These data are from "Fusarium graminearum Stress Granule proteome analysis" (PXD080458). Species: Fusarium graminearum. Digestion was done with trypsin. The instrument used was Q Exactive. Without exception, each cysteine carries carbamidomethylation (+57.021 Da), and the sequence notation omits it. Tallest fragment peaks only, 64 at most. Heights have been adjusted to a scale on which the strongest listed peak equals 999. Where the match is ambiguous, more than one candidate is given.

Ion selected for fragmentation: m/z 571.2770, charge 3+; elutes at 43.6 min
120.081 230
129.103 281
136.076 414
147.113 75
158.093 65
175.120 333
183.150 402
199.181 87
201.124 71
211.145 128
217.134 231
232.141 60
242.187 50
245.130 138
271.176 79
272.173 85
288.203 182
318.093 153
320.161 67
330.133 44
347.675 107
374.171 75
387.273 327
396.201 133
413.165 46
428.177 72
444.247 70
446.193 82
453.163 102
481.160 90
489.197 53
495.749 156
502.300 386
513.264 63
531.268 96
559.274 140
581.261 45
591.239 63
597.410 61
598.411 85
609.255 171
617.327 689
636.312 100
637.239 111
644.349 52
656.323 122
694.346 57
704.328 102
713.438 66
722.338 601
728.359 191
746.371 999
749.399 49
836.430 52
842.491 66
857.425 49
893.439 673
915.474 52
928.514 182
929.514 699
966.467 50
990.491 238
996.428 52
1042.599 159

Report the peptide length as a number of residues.
Residues: 14.

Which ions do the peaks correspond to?
175.120 [y1 +R], 288.203 [y2 +L], 387.273 [y3 +V], 502.300 [y4 +D], 617.327 [y5 +D], 746.371 [y6 +E], 893.439 [y7 +F], 990.491 [y8 +P], 495.749 [y8++], 242.187 [b2 +IK], 444.247 [b4 +SD], 559.274 [b5 +D], 722.338 [b6 +Y], 966.467 [b8 +PF], 158.093 [y1-NH3], 271.176 [y2-NH3], 728.359 [y6-H2O], 704.328 [b6-H2O], 694.346 [a6], 217.134 [int(PF-CO)], 245.130 [int(PF)], 318.093 [int(SDD)], 330.133 [int(DDV)], 374.171 [int(PFE)], 481.160 [int(SDDY)], 489.197 [int(PFED)], 120.081 [imm(F)], 136.076 [imm(Y)]

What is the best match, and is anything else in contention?
IKSDDYPFEDDVLR (0.99)